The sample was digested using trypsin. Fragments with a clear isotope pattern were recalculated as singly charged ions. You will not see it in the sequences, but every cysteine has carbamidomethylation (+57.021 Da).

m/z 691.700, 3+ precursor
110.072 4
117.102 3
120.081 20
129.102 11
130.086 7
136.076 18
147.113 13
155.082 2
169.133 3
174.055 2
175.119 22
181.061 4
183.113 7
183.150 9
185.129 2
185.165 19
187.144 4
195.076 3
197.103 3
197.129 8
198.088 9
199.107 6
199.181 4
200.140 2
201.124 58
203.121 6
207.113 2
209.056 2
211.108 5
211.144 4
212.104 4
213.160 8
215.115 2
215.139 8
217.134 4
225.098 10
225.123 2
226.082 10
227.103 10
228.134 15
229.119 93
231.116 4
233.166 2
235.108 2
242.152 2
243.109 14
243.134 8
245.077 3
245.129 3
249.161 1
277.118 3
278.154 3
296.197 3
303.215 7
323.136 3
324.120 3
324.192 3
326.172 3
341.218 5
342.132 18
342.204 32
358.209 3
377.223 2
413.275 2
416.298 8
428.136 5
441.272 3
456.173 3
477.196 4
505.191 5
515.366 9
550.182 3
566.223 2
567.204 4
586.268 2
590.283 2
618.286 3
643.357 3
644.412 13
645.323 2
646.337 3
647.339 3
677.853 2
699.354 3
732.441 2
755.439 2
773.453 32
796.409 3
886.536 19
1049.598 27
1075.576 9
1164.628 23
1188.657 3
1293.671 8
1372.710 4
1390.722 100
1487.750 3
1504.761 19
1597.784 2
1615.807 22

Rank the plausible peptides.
{"VELVQNPEDYIEEVIKR": "99%"}

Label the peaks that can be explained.
y1	175.119
y2	303.215
y3	416.298
y4	515.366
y5	644.412
y6	773.453
y7	886.536
y8	1049.598
y9	1164.628
y10	1293.671
y10^2	647.339
y11	1390.722
y12	1504.761
b2	229.119
b3	342.204
b4	441.272
y3-NH3^2	200.140
y6-H2O	755.439
y11-H2O	1372.710
y12-NH3	1487.750
y13-NH3	1615.807
b2-H2O	211.108
b3-H2O	324.192
a2	201.124
a4	413.275
internal LV-CO	185.165
internal PE-CO	199.107
internal NP	212.104
internal LV	213.160
internal QN-CO	215.115
internal EL-CO	215.139
internal EL-H2O	225.123
internal PE	227.103
internal VQ	228.134
internal QN	243.109
internal EL	243.134
internal ED	245.077
internal PED-H2O	324.120
internal LVQ	341.218
internal PED	342.132
internal NPED	456.173
internal PEDY	505.191
imm(Y)	136.076

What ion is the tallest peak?
The m/z 1390.722 peak is y11, meaning the last 11 residues (PEDYIEEVIKR), charge 1+.